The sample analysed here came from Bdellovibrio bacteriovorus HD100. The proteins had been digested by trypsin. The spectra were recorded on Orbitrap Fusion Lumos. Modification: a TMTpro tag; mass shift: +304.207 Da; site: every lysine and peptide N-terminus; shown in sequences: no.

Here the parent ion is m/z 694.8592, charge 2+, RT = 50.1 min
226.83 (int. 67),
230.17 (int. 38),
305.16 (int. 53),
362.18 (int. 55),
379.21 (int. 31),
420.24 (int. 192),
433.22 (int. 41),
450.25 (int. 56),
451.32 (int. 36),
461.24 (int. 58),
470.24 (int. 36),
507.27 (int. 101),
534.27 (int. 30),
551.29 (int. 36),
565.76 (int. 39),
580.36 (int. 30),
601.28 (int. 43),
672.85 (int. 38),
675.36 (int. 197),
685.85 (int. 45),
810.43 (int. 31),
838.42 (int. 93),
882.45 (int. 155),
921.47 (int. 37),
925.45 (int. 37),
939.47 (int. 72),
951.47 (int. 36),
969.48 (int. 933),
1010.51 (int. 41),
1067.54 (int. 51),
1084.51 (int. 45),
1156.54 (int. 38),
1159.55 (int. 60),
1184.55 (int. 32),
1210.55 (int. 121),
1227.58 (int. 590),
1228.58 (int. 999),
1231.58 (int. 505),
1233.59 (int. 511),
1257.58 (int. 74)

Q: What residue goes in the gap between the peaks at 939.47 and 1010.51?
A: For a gap of 71.04, the match is alanine (A), with residue mass 71.04.

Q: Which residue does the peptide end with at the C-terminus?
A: R (arginine).

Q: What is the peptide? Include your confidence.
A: {"DSPAYTAGFR": 0.99}

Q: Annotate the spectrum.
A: 305.16 y2-NH3+, 362.18 y3-NH3+, 379.21 y3+, 420.24 b1+, 433.22 y4-NH3+, 450.25 y4+, 507.27 b2+, 534.27 y5-NH3+, 551.29 y5+, 675.36 b4+, 685.85 precursor-H2O++, 810.43 a5+, 838.42 b5+, 882.45 y8+, 921.47 b6-H2O+, 939.47 b6+, 951.47 y9-H2O+, 969.48 y9+, 1010.51 b7+, 1067.54 b8+

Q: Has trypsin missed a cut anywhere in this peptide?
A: Zero missed sites.

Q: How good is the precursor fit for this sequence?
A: We calculate m/z 694.8601, so the error is -1.3 ppm.